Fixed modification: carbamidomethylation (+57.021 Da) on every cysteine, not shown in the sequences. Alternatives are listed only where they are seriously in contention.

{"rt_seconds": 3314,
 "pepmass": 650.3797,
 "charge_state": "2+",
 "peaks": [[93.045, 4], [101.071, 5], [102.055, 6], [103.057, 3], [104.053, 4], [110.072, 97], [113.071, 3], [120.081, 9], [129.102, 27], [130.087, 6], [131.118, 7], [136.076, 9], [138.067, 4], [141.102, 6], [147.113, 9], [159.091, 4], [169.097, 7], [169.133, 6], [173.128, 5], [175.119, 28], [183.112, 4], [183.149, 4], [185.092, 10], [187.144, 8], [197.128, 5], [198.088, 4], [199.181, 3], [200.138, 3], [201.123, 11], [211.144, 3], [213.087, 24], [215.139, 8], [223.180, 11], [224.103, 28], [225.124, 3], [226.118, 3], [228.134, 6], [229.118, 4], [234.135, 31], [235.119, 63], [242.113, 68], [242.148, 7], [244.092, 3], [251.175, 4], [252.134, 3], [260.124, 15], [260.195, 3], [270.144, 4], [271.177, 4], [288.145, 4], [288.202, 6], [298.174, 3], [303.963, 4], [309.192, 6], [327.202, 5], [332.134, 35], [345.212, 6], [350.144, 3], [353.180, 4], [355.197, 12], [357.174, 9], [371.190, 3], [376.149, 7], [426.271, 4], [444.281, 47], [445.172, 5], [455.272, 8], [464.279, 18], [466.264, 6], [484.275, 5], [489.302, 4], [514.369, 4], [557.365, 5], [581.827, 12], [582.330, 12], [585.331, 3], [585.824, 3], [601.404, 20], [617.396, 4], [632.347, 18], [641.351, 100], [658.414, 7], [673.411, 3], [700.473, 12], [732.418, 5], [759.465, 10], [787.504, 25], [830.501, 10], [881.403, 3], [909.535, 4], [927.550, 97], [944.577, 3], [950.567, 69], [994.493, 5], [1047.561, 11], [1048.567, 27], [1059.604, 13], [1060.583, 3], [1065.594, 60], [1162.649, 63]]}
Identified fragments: 129.102 is y1-H2O, 130.087 is y1-NH3, 147.113 is y1, 242.113 is b3-H2O, 252.134 is internal PAT-H2O, 260.124 is b3, 260.195 is y2, 270.144 is internal PAT, 298.174 is internal LPS, 355.197 is b4-H2O, 371.190 is internal PATT, 426.271 is y4-H2O, 444.281 is y4, 455.272 is y9-H2O(2+), 464.279 is y9(2+), 484.275 is internal PATTL, 557.365 is y5, 658.414 is y6, 759.465 is y7, 830.501 is y8, 909.535 is y9-H2O, 927.550 is y9
Candidates: {"ASTLPATTLPSLK": "confident"}
PTMs: none
Calculated monoisotopic mass: 1298.7446 Da
Mass error: +0.2 ppm
Explained intensity: 26%
Backbone bonds with an ion: 9 of 12
Source protein: Nascent polypeptide-associated complex subunit alpha, muscle-specific form (Naca, P70670)
Organism: Mus musculus
Order not shown by the fragments: A1-T3, P10-S11
Further peaks fit a co-eluting peptide: HPDYSVSLLLR/2 at m/z 650.36, with 175.119 is y1, 235.119 is b2, 288.202 is y2, 350.144 is b3, 514.369 is y4, 601.404 is y5, 700.473 is y6, 787.504 is y7, 950.567 is y8, 1065.594 is y9, 1162.649 is y10

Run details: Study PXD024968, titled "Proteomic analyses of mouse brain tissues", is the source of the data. The sample under study is from Mus musculus. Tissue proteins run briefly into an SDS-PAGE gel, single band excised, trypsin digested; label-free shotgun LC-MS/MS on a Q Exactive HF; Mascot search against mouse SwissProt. Enzyme used for proteolysis: trypsin. Recorded with HCD fragmentation (instrument: Q Exactive HF).